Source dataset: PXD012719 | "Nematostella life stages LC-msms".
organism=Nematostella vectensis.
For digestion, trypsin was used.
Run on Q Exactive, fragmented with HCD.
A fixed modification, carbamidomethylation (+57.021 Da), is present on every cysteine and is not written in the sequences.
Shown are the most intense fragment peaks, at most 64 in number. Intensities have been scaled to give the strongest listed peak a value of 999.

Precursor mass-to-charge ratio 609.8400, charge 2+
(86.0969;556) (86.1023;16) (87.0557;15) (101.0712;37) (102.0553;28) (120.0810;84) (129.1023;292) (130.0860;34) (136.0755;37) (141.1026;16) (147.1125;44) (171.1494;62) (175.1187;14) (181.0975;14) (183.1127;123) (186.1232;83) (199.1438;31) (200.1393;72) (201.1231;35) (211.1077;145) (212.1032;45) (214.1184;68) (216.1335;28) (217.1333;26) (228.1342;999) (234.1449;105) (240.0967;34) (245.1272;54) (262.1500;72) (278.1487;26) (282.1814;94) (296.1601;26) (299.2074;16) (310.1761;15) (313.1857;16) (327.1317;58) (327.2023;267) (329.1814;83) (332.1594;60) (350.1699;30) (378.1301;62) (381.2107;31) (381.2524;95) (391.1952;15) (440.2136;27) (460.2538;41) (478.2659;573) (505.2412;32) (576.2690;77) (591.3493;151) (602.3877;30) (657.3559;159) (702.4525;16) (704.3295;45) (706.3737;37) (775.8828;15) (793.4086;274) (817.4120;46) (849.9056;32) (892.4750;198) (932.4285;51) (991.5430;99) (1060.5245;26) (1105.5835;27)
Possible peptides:
1. LNVVSDIPFSK (prob. 0.99)
Modified residues: none
Formula: C56H91N13O17
Theoretical neutral mass: 1217.6656 Da
Precursor mass error: -0.1 ppm
Intensity explained: 75%
From protein: Large ribosomal subunit protein eL22 (NEMVEDRAFT_v1g124889, A7SNH4)
Residues: 57-67
Taxon: Nematostella vectensis
Stretches of unproven order: none
Peaks accounted for: immonium L/I 86.0969, immonium N 87.0557, immonium F 120.0810, y1-H2O 129.1023, y1-NH3 130.0860, y1 147.1125, internal-VV-CO 171.1494, internal-NV-CO 186.1232, internal-VV 199.1438, a2 200.1393, b2-NH3 211.1077, internal-NV 214.1184, y2-H2O 216.1335, internal-PF-CO 217.1333, b2 228.1342, y2 234.1449, internal-PF 245.1272, a3 299.2074, b3-NH3 310.1761, internal-NVV 313.1857, b3 327.2023, internal-PFS 332.1594, y3 381.2107, y4-H2O 460.2538, y4 478.2659, y5 591.3493, y6 706.3737, y7 793.4086, y8 892.4750, y9 991.5430, y10 1105.5835